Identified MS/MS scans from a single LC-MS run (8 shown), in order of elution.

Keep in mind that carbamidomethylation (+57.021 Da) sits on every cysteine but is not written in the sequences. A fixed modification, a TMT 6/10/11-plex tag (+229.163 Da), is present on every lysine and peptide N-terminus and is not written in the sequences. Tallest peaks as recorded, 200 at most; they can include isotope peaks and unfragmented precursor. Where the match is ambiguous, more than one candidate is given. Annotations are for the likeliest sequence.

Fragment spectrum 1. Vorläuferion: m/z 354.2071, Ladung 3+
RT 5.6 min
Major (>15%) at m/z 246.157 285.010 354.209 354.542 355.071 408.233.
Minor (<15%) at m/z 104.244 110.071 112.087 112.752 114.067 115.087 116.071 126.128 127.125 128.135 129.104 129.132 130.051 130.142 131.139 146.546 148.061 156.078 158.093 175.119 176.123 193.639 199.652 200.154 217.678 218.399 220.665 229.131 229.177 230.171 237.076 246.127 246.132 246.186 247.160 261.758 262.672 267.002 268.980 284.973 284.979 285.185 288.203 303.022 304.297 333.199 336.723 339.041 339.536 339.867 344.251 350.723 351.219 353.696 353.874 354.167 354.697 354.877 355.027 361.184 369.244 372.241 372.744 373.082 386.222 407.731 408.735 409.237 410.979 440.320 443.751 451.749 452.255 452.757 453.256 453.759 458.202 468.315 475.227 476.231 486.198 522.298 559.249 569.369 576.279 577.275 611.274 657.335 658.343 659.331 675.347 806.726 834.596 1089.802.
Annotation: {"175.12": "y1", "246.16": "y2", "361.18": "y3", "475.23": "y4", "576.28": "y5", "675.35": "y6", "193.64": "b1 2+", "350.72": "b4 2+", "408.23": "b5 2+", "443.75": "b6 2+", "158.09": "y1-NH3", "229.13": "y2-NH3", "458.20": "y4-NH3", "559.25": "y5-NH3", "657.34": "y6-H2O", "468.32": "b2-NH3", "285.19": "b3-NH3 2+", "354.21": "parent 3+", "112.09": "immonium R-NH3", "230.17": "whole tag", "126.13": "reporter ion", "127.13": "reporter ion", "128.14": "reporter ion", "129.13": "reporter ion", "130.14": "reporter ion", "131.14": "reporter ion", "176.12": "y1 iso1", "247.16": "y2 iso1", "354.54": "parent 3+ iso1", "354.88": "parent 3+ iso2", "408.74": "b5 2+ iso1", "409.24": "b5 2+ iso2", "476.23": "y4 iso1"}
Call: RVTNDAR (prob. 99%)
Mods: only the fixed ones
Monoisotopic mass: 1059.5988 Da
Explained intensity: 46%
Source protein: Synaptosomal-associated protein 25 (Snap25, P60881)
Protein's organism: Rattus norvegicus
Residues whose order the peaks leave open: none

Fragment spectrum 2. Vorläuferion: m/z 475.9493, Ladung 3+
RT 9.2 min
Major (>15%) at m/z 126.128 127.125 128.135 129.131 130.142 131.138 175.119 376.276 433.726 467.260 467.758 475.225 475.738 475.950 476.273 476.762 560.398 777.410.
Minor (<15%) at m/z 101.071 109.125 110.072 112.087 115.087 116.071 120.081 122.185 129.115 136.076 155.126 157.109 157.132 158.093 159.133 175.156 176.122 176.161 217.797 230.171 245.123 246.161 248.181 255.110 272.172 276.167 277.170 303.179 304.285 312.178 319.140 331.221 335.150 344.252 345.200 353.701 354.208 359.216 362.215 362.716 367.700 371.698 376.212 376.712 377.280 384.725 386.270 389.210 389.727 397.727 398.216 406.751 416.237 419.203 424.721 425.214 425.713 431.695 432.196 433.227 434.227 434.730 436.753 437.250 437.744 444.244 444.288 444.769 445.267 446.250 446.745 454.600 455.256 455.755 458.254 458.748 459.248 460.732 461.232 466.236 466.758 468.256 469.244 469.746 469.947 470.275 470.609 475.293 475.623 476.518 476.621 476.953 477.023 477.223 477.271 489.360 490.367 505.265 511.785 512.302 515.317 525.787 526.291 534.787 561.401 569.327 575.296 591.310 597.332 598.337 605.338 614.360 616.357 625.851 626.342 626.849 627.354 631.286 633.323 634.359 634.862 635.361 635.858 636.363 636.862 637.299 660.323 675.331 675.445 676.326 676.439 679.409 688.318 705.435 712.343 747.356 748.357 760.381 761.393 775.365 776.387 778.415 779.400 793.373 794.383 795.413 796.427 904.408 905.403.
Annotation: {"376.28": "y1", "489.36": "y2", "560.40": "y3", "386.27": "b1", "614.36": "b5", "376.21": "b6 2+", "433.73": "b7 2+", "469.24": "b8 2+", "525.79": "b9 2+", "455.26": "y7-NH3 2+", "511.79": "y9-H2O 2+", "597.33": "b5-NH3", "367.70": "b6-NH3 2+", "424.72": "b7-H2O 2+", "425.21": "b7-NH3 2+", "460.73": "b8-NH3 2+", "469.95": "parent-H2O 3+", "470.28": "parent-NH3 3+", "475.95": "parent 3+", "110.07": "immonium H", "112.09": "immonium R-NH3", "129.12": "immonium R", "230.17": "whole tag", "126.13": "reporter ion", "127.13": "reporter ion", "128.14": "reporter ion", "129.13": "reporter ion", "130.14": "reporter ion", "131.14": "reporter ion", "376.71": "b6 2+ iso1", "377.28": "y1 iso1", "425.71": "b7-NH3 2+ iso1", "434.23": "b7 2+ iso1", "434.73": "b7 2+ iso2", "455.76": "y7-NH3 2+ iso1", "469.75": "b8 2+ iso1", "470.61": "parent-NH3 3+ iso1", "490.37": "y2 iso1", "526.29": "b9 2+ iso1", "561.40": "y3 iso1", "598.34": "b5-NH3 iso1"}
Call: RGGGGHDALK (prob. 98%)
Mods: only the fixed ones
Monoisotopic mass: 1424.8254 Da
Explained intensity: 31%
Source protein: Fibrillin-1 (Fbn1, A6HPX0)
Protein's organism: Rattus norvegicus
Residues whose order the peaks leave open: none

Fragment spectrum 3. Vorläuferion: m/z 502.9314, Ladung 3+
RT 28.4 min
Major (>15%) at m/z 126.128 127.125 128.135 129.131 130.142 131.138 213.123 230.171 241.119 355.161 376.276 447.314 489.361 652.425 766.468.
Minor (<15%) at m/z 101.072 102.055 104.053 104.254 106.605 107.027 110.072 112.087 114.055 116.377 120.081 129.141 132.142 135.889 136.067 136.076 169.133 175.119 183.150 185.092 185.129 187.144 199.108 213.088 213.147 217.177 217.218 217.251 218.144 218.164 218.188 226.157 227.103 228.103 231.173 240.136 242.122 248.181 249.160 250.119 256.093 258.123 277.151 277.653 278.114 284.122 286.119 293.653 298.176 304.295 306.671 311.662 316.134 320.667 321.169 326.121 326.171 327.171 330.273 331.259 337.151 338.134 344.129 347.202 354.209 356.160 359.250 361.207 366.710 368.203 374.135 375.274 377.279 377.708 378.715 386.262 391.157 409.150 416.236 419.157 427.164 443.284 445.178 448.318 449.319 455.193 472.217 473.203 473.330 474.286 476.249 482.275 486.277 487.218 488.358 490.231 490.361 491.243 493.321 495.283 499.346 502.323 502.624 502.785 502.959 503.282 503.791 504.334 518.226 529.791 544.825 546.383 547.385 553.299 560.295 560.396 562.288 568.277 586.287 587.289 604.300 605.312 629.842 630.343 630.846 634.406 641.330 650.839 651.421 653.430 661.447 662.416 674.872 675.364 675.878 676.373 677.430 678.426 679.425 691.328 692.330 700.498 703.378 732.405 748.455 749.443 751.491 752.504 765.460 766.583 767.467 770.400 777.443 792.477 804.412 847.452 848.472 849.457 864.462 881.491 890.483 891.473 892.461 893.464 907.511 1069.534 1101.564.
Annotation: {"175.12": "y1", "347.20": "y3", "476.25": "y4", "604.30": "y5", "703.38": "y6", "491.24": "b2", "562.29": "b3", "691.33": "b4", "804.41": "b5", "586.29": "y5-H2O", "293.65": "y5-H2O 2+", "101.07": "immonium Q", "102.06": "immonium E", "112.09": "immonium R-NH3", "230.17": "whole tag", "126.13": "reporter ion", "127.13": "reporter ion", "128.14": "reporter ion", "129.13": "reporter ion", "129.14": "reporter ion", "130.14": "reporter ion", "131.14": "reporter ion", "132.14": "reporter ion iso1", "231.17": "whole tag iso1", "587.29": "y5-H2O iso1", "692.33": "b4 iso1"}
Call: TCAELVQEATR (prob. 90%)
Mods: only the fixed ones
Monoisotopic mass: 1505.7711 Da
Explained intensity: 16%
Source protein: Deaminated glutathione amidase (Nit1, Q7TQ94)
Protein's organism: Rattus norvegicus
Residues whose order the peaks leave open: T1-C2, A9-T10

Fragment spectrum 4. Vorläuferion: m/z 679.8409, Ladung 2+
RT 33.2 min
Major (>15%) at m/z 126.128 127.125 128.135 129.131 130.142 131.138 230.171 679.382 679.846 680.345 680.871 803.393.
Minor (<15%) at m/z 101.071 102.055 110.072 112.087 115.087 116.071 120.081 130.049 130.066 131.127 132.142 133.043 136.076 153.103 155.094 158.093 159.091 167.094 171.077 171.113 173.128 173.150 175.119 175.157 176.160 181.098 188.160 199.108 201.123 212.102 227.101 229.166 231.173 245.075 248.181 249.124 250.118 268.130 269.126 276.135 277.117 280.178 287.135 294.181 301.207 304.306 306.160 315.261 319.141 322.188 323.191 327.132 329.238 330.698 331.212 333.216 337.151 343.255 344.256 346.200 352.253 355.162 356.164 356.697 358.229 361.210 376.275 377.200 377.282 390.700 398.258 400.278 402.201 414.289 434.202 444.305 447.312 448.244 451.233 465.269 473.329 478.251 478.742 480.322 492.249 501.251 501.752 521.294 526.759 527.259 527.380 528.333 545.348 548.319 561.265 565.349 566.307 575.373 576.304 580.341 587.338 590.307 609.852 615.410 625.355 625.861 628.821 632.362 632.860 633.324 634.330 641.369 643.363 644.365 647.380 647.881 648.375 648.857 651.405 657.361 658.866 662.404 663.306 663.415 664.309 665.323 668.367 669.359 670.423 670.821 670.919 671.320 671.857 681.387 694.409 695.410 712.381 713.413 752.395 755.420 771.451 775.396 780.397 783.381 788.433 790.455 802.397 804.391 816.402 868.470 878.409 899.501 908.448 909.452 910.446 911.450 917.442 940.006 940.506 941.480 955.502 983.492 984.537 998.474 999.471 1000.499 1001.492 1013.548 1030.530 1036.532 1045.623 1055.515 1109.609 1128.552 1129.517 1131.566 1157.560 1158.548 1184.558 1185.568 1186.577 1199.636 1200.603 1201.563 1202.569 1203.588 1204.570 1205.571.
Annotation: {"175.12": "y1", "451.23": "y3", "783.38": "y6", "998.47": "y8", "361.21": "b1", "448.24": "b2", "576.30": "b3", "633.32": "b4", "780.40": "b5", "908.45": "b6", "1055.52": "b7", "1184.56": "b8", "158.09": "y1-NH3", "287.14": "y2-NH3", "434.20": "y3-NH3", "333.22": "a1", "752.40": "a5", "671.32": "parent-NH3 2+", "679.85": "parent 2+", "101.07": "immonium Q", "102.06": "immonium E", "112.09": "immonium R-NH3", "120.08": "immonium F", "230.17": "whole tag", "126.13": "reporter ion", "127.13": "reporter ion", "128.14": "reporter ion", "129.13": "reporter ion", "130.14": "reporter ion", "131.14": "reporter ion", "132.14": "reporter ion iso1", "231.17": "whole tag iso1", "634.33": "b4 iso1", "680.35": "parent 2+ iso1", "909.45": "b6 iso1", "999.47": "y8 iso1", "1185.57": "b8 iso1", "1186.58": "b8 iso2"}
Call: MSQGFQFER (prob. 99%)
Mods: only the fixed ones
Monoisotopic mass: 1357.6652 Da
Explained intensity: 44%
Residues whose order the peaks leave open: none

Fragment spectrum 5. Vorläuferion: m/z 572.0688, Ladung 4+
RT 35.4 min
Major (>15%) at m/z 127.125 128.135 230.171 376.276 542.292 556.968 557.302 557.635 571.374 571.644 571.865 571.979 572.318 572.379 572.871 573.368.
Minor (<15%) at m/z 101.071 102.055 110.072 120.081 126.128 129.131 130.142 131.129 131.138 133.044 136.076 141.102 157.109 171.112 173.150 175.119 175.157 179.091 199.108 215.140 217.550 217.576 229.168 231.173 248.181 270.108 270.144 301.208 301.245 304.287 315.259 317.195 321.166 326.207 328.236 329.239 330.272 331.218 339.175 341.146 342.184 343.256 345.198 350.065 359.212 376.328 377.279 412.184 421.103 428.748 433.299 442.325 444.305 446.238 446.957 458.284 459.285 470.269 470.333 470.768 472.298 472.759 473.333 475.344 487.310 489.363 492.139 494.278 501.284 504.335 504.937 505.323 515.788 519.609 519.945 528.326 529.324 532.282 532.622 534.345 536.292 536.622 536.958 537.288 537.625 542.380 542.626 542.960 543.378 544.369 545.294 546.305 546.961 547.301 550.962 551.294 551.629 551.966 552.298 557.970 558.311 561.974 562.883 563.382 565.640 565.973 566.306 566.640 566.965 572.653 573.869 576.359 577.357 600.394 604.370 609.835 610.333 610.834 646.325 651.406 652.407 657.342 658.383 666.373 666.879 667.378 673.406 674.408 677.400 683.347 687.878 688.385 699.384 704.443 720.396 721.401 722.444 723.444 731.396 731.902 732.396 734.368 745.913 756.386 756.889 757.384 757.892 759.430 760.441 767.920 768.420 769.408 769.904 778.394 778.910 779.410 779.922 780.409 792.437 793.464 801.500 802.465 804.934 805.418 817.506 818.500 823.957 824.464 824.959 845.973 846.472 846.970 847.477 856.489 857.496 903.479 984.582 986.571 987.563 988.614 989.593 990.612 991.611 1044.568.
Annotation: {"376.28": "y1", "505.32": "y2", "576.36": "y3", "677.40": "y4", "301.21": "b1", "646.33": "b4", "610.33": "b7 2+", "666.88": "b8 2+", "731.40": "b9 2+", "804.93": "b10 2+", "487.31": "y2-H2O", "102.06": "immonium E", "120.08": "immonium F", "230.17": "whole tag", "126.13": "reporter ion", "127.13": "reporter ion", "128.14": "reporter ion", "129.13": "reporter ion", "130.14": "reporter ion", "131.14": "reporter ion", "231.17": "whole tag iso1", "377.28": "y1 iso1", "610.83": "b7 2+ iso1", "667.38": "b8 2+ iso1", "731.90": "b9 2+ iso1"}
Call: AEDTSEKLEFTAEK (prob. 90%)
Mods: only the fixed ones
Monoisotopic mass: 2284.2407 Da
Explained intensity: 14%
Source protein: Nuclear pore complex protein Nup50 (Nup50, O08587)
Protein's organism: Rattus norvegicus
Residues whose order the peaks leave open: E2-T4, S5-K7

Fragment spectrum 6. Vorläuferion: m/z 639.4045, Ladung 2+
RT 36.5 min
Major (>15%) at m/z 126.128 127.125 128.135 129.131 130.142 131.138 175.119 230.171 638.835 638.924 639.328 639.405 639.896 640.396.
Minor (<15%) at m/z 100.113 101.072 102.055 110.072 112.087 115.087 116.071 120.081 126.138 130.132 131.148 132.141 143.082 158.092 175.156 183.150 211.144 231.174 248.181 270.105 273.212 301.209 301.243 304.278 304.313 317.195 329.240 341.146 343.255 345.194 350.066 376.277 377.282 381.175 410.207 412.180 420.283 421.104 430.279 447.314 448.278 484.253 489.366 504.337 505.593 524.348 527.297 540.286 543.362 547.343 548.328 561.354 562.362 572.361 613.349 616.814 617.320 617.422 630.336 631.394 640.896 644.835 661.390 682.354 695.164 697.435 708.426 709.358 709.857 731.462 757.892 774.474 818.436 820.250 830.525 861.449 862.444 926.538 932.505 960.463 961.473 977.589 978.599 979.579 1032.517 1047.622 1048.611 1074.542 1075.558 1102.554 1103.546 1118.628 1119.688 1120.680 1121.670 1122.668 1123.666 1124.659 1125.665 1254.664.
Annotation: {"376.28": "y1", "504.34": "y2", "617.42": "y3", "731.46": "y4", "830.53": "y5", "301.21": "b1", "448.28": "b2", "547.34": "b3", "661.39": "b4", "774.47": "b5", "273.21": "a1", "420.28": "a2", "639.41": "parent 2+", "101.07": "immonium Q", "120.08": "immonium F", "230.17": "whole tag", "126.13": "reporter ion", "127.13": "reporter ion", "128.14": "reporter ion", "129.13": "reporter ion", "130.13": "reporter ion", "130.14": "reporter ion", "131.14": "reporter ion", "131.15": "reporter ion", "132.14": "reporter ion iso1", "231.17": "whole tag iso1", "377.28": "y1 iso1"}
Call: AFVNIQK (prob. 99%)
Mods: only the fixed ones
Monoisotopic mass: 1276.7909 Da
Explained intensity: 38%
Residues whose order the peaks leave open: none

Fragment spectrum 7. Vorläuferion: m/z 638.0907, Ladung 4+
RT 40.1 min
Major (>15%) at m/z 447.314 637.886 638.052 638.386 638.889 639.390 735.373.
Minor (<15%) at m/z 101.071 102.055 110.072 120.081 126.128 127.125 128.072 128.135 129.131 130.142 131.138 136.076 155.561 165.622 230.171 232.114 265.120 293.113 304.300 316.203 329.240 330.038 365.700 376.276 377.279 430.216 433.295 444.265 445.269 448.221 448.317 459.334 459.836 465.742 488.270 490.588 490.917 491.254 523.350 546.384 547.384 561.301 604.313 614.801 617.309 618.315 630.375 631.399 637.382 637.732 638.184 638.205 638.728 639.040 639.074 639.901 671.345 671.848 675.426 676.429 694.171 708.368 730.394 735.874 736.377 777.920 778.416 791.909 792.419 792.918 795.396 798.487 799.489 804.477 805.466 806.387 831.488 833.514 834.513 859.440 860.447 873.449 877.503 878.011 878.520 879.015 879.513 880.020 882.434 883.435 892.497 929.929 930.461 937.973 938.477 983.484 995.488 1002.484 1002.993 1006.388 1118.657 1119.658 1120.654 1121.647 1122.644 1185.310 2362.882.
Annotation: {"376.28": "y1", "447.31": "y2", "546.38": "y3", "675.43": "y4", "804.48": "y5", "806.39": "b5", "614.80": "b8 2+", "671.35": "b9 2+", "735.37": "b10 2+", "490.59": "b10 3+", "791.91": "b11 2+", "873.45": "b12 2+", "937.97": "b13 2+", "1002.48": "b14 2+", "265.12": "int. YE-CO", "293.11": "int. YE", "101.07": "immonium Q", "102.06": "immonium E", "110.07": "immonium H", "120.08": "immonium F", "136.08": "immonium Y", "230.17": "whole tag", "126.13": "reporter ion", "127.13": "reporter ion", "128.14": "reporter ion", "129.13": "reporter ion", "130.14": "reporter ion", "131.14": "reporter ion", "377.28": "y1 iso1", "448.32": "y2 iso1", "547.38": "y3 iso1", "671.85": "b9 2+ iso1", "676.43": "y4 iso1", "735.87": "b10 2+ iso1", "736.38": "b10 2+ iso2", "938.48": "b13 2+ iso1", "1002.99": "b14 2+ iso1"}
Call: NAEFDRHEIQIYEEVAK (prob. 99%)
Mods: only the fixed ones
Monoisotopic mass: 2548.3327 Da
Explained intensity: 31%
Source protein: Protein associated with LIN7 2, MAGUK p55 family member (Pals2, B5DFE0)
Protein's organism: Rattus norvegicus
Residues whose order the peaks leave open: N1-D5, R6-E8
Probably mixed in: NSGELEATSSFLESGR (3+, m/z 638.32): b3 488.27, y5 561.30, b4 617.31, y6 708.37, b5 730.39, b6 859.44, y8 882.43, y9 983.48

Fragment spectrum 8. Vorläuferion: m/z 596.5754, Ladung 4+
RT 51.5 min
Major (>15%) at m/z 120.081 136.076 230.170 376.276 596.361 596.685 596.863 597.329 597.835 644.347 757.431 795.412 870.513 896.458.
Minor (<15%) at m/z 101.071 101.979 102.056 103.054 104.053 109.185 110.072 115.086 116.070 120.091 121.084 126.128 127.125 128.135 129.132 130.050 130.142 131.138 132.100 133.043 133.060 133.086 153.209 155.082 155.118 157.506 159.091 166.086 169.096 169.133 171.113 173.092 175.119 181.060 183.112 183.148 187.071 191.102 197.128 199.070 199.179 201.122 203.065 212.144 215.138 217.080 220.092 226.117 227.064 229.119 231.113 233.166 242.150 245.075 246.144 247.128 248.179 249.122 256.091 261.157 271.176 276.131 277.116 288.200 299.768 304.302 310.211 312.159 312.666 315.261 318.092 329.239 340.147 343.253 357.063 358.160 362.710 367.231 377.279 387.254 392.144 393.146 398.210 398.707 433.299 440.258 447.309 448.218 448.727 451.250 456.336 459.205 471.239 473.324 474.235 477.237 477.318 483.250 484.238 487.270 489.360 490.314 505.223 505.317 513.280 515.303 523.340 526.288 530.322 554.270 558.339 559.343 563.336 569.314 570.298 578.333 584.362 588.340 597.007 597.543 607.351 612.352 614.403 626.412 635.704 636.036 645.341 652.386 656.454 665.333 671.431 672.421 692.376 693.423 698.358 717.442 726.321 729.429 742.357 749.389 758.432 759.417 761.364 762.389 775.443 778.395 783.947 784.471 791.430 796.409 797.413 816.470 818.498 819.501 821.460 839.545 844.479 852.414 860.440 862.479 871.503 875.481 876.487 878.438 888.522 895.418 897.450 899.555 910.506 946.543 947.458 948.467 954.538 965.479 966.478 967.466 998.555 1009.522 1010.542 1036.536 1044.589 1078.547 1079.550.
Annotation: {"175.12": "y1", "288.20": "y2", "569.31": "y5", "698.36": "y6", "795.41": "y7", "398.21": "y7 2+", "896.46": "y8", "329.24": "b1", "515.30": "b3", "644.35": "b4", "757.43": "b5", "870.51": "b6", "271.18": "y2-NH3", "358.16": "int. DEL", "392.14": "int. FED", "102.06": "immonium E", "110.07": "immonium H", "120.08": "immonium F", "230.17": "whole tag", "126.13": "reporter ion", "127.13": "reporter ion", "128.14": "reporter ion", "129.13": "reporter ion", "130.14": "reporter ion", "131.14": "reporter ion", "121.08": "immonium F iso1", "393.15": "int. FED iso1", "758.43": "b5 iso1", "796.41": "y7 iso1", "797.41": "y7 iso2"}
Call: VADELLFEDLLTPEGSHIR (prob. 90%)
Mods: only the fixed ones
Monoisotopic mass: 2382.2634 Da
Explained intensity: 30%
Source protein: Spectrin alpha chain, erythrocytic 1 (Spta1, D4A678)
Protein's organism: Rattus norvegicus
Residues whose order the peaks leave open: A2-D3, F7-L11, G15-H17

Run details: The sample was prepared from Rattus norvegicus. The protein sample was treated with trypsin for digestion. MS2 spectra: HCD, acquired on Q Exactive HF.